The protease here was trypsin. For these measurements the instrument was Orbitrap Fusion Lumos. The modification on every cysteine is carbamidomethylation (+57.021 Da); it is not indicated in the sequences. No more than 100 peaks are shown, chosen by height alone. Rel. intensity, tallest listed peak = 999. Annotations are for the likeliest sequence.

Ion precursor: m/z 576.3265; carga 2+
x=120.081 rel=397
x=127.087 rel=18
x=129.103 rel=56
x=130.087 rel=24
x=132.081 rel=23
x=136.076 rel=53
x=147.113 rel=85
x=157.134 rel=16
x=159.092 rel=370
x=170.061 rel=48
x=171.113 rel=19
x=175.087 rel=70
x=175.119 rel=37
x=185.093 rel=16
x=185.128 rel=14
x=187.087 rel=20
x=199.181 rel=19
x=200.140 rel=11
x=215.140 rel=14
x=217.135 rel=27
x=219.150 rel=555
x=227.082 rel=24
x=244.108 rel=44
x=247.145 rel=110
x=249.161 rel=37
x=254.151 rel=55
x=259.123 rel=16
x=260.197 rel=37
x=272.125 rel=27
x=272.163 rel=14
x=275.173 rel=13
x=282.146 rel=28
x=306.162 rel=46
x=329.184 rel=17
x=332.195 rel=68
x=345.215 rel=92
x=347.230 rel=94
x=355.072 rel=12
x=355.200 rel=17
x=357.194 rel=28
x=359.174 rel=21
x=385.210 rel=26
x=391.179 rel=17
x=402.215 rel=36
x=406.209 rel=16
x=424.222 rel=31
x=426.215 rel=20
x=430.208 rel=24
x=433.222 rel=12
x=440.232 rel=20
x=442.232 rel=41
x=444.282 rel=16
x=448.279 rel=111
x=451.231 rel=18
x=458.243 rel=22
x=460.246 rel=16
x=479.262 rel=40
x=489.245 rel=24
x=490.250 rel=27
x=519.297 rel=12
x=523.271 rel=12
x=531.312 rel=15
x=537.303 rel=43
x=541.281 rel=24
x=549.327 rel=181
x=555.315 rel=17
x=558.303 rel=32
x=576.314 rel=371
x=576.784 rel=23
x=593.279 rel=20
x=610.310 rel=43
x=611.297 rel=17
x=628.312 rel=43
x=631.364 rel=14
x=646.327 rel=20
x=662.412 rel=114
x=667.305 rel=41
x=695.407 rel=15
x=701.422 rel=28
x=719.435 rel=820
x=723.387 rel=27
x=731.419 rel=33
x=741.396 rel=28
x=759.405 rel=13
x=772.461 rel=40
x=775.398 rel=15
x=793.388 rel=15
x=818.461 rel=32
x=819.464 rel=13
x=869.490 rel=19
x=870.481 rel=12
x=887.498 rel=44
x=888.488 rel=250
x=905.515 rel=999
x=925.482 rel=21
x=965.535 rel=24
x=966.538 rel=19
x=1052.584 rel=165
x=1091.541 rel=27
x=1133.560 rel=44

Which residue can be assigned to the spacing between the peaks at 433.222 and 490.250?
The gap is 57.028, which matches glycine (G), residue mass 57.021.

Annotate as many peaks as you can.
{"147.113": "y1 +K", "260.197": "y2 +I", "347.230": "y3 +S", "448.279": "y4 +T", "549.327": "y5 +T", "662.412": "y6 +L", "719.435": "y7 +G", "905.515": "y8 +W", "1052.584": "y9 +F", "247.145": "b2 +VF", "433.222": "b3 +W", "490.250": "b4 +G", "129.103": "y1-H2O", "130.087": "y1-NH3", "531.312": "y5-H2O", "701.422": "y7-H2O", "887.498": "y8-H2O", "888.488": "y8-NH3", "219.150": "a2", "171.113": "internal-GL", "215.140": "internal-LT", "244.108": "internal-WG", "254.151": "internal-GLT-H2O", "272.163": "internal-GLT", "357.194": "internal-WGL", "391.179": "internal-FWG", "458.243": "internal-WGLT", "120.081": "immonium F", "159.092": "immonium W"}

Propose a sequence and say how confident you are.
#1 VFWGLTTSIK	0.99

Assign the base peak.
The peak at m/z 905.515 is assigned to y8, which represents the last 8 residues (WGLTTSIK), charge 1+.

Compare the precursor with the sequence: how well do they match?
The m/z calculates to 576.3266, so the error is -0.2 ppm.